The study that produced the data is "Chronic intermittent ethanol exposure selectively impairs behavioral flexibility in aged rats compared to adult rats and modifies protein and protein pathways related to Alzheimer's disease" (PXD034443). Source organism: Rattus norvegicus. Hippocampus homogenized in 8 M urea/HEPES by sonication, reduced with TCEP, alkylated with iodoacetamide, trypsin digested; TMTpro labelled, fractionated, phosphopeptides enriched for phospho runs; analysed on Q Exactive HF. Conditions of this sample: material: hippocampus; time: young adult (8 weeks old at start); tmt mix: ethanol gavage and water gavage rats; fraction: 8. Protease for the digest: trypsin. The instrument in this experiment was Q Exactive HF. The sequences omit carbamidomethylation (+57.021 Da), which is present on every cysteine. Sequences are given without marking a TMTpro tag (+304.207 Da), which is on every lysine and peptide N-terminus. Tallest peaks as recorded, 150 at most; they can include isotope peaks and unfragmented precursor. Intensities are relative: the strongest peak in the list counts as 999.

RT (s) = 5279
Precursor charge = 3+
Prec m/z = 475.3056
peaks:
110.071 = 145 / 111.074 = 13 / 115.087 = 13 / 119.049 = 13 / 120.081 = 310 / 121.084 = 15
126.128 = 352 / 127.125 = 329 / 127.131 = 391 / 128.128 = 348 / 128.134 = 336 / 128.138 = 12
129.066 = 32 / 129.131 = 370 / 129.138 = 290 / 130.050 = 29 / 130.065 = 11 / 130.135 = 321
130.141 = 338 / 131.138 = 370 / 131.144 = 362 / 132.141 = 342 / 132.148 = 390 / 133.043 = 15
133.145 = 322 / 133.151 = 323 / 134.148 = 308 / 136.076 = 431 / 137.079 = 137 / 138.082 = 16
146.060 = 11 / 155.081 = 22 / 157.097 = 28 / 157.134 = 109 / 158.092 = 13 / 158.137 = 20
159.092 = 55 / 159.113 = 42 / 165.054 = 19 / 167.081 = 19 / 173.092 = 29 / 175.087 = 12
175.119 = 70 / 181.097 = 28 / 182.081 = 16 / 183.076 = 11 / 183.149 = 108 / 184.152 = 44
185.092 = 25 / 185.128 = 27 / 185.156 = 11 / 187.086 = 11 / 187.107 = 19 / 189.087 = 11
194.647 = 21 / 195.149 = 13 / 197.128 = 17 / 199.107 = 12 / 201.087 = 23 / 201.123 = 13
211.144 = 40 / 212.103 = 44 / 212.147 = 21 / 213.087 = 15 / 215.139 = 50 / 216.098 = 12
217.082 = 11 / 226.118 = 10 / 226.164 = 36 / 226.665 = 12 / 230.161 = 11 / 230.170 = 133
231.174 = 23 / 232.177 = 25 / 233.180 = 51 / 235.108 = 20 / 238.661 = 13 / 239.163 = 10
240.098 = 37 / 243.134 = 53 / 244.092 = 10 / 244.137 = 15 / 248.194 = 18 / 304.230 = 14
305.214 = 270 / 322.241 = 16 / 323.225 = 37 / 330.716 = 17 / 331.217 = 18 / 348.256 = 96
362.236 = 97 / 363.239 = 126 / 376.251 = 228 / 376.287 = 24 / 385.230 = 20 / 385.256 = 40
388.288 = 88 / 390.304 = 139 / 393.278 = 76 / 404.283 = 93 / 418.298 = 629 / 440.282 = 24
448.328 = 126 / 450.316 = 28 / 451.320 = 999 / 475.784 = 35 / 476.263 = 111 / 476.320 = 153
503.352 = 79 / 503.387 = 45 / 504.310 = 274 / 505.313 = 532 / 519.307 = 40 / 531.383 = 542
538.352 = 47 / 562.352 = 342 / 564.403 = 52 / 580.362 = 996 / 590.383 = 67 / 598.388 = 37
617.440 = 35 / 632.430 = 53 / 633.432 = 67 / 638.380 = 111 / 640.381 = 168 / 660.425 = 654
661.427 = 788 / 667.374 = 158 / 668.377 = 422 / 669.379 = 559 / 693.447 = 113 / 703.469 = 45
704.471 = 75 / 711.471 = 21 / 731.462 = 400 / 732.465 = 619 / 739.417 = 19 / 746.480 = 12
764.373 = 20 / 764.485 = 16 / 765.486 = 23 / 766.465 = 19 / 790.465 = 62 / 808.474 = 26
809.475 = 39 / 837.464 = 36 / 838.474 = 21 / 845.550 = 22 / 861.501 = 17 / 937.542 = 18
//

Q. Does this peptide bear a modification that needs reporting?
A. Negative.

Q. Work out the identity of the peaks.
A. y1 = 451.320, y2 = 580.362, b3 = 660.425, b1 = 418.298, b2 = 531.383, b4 = 731.462, tag reporter = 127.131, tag reporter = 132.148, tag reporter = 129.131, tag reporter = 131.138, tag reporter = 131.144, tag reporter = 126.128, tag reporter = 128.128, tag reporter = 132.141, y2-18 = 562.352, tag reporter = 130.141, tag reporter = 128.134, tag reporter = 127.125, tag reporter = 133.151, tag reporter = 133.145, tag reporter = 130.135, tag reporter = 134.148, tag reporter = 129.138, cleaved tag = 305.214, a1 = 390.304, y3 = 693.447, a3 = 632.430, a2 = 503.387, a4 = 703.469, y1(2+) = 226.164, y4 = 764.485, y4-18 = 746.480, tag reporter = 128.138, y1(2+) iso1 = 226.665

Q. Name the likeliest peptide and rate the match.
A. LLEALEK
Certainty: very likely, 90%

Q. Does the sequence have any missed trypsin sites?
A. No, none.

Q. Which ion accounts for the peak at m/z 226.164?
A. At m/z 226.164 the ion is y1(2+), which denotes the last residue (K), charge 2+.

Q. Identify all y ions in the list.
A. y1, y2, y3 and y4.

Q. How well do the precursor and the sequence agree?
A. Error +0.5 ppm vs. calculated m/z 475.3054.